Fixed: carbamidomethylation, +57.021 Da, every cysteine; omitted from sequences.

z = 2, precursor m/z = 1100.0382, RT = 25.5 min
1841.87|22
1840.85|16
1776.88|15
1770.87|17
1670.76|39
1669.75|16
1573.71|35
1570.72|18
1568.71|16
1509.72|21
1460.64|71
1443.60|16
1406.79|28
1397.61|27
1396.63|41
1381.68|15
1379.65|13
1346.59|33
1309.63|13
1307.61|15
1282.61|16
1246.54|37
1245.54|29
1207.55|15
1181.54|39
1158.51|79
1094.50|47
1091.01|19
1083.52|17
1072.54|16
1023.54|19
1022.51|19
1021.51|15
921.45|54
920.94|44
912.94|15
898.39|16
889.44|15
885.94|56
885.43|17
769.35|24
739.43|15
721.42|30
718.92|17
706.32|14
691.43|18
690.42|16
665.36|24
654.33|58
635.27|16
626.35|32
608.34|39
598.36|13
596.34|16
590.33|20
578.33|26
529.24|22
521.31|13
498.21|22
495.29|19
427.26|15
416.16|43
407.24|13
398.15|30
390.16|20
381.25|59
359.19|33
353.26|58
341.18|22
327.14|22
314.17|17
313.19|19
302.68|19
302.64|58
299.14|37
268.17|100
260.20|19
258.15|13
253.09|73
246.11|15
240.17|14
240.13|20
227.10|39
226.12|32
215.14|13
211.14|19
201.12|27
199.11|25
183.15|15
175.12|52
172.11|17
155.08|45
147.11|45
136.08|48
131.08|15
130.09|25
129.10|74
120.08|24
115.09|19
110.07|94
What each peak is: 147.11: y1+ +K, 260.20: y2+ +I, 407.24: y3+ +M[+15.9949], 654.33: y5+ +GW[+3.9949], 769.35: y6+ +D, 898.39: y7+ +E, 1158.51: y9+ +PY, 1245.54: y10+ +S, 1346.59: y11+ +T, 1460.64: y12+ +N, 1573.71: y13+ +I, 1840.85: y16+ +PGL, 920.94: y16++, 201.12: b2+ +LS, 258.15: b3+ +G, 359.19: b4+ +T, 626.35: b7+ +PGL, 739.43: b8+ +I, 129.10: y1-H2O+, 130.09: y1-NH3+, 590.33: y5-CH4SO+, 1181.54: y10-CH4SO+, 1396.63: y12-CH4SO+, 1443.60: y12-NH3+, 1509.72: y13-CH4SO+, 1669.75: y14-NH3+, 1776.88: y16-CH4SO+, 240.13: b3-H2O+, 341.18: b4-H2O+, 608.34: b7-H2O+, 721.42: b8-H2O+, 1023.54: b11-H2O+, 598.36: a7+, 246.11: internal-SGT, 268.17: internal-PGL, 381.25: internal-PGLI, 390.16: internal-PYE, 495.29: internal-PGLIN, 596.34: internal-PGLINT, 136.08: immonium Y, 921.45: y16++ M+1, 1246.54: y10+ M+1
Possible sequences:
#1 LSGTPGLINTSPYEDGW[+3.9949]M[+15.9949]IK - good, 90%
Molecular formula: C97H151N23O33S | Theoretical neutral mass: 2198.0565 Da | Intensity explained: 48% | Cleavages seen: 14 of 19 | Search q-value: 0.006 | Neutral mass: 2198.062 Da | Order taken from the database: L1-S2, P5-L7, P12-Y13, G16-W17

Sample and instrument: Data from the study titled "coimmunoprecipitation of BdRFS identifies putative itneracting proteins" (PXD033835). The sample comes from Brachypodium distachyon. The sample: material: leaf; health: healthy; extract: co-immunoprecipitation eluate, in-gel trypsin digest. The peptides result from digestion with trypsin. Peptides were fragmented with HCD and the spectra were recorded on Q Exactive HF.